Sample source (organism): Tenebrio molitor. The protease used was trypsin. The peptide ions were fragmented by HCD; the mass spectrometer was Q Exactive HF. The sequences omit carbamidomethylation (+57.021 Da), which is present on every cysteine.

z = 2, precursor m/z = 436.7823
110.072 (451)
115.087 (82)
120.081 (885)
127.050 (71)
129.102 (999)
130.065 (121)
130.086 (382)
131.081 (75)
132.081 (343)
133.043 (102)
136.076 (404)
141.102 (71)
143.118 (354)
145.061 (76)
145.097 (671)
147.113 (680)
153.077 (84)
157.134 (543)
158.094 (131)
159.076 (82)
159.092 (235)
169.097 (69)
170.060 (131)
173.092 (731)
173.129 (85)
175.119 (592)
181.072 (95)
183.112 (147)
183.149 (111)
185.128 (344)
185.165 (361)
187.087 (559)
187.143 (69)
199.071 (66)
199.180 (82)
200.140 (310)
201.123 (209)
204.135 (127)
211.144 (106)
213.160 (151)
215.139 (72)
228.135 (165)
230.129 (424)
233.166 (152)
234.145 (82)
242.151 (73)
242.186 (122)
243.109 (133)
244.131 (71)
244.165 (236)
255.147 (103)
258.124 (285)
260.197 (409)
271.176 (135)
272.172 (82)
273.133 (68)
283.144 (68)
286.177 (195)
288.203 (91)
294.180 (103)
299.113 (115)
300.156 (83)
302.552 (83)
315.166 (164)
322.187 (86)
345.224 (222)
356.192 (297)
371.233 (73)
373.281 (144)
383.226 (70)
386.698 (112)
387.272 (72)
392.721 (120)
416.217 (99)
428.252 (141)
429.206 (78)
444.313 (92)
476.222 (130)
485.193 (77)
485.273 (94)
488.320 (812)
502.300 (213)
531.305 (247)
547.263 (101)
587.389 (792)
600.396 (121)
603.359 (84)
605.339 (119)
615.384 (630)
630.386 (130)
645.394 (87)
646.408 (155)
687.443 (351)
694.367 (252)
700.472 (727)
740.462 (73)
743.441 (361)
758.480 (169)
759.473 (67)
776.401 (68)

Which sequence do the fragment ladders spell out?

Neutral mass 871.550 Da (precursor m/z 436.7823, 2+).

Beginning at water plus a proton (19.018), read the y ions from the C-terminus:
y1 175.119: +156.101 = R
y2 288.203: +113.084 = L/I
y3 387.272: +99.069 = V
y4 488.320: +101.048 = T
y5 587.389: +99.069 = V
y6 700.472: +113.083 = L/I
Gap from the last y ion to MH+: 172.09 = maybe A + T; order not shown

b ladder (N-terminus first), start = proton (1.007):
b2 173.092: +172.085 = maybe A + T; order not shown
b3 286.177: +113.085 = L/I

Putting the steps together: [172.085]LVTVLR. This is not a full sequence. Leu and Ile weigh the same, so both are written L.

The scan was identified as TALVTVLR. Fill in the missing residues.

172.085 Da is TA, whose residues add up to 172.085.
Calculated mass 871.549 Da; observed 871.550 Da.

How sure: 99%
Peaks accounted for:
145.097 → a2
158.094 → y1-NH3
173.092 → b2
175.119 → y1
271.176 → y2-NH3
286.177 → b3
288.203 → y2
387.272 → y3
488.320 → y4
587.389 → y5
700.472 → y6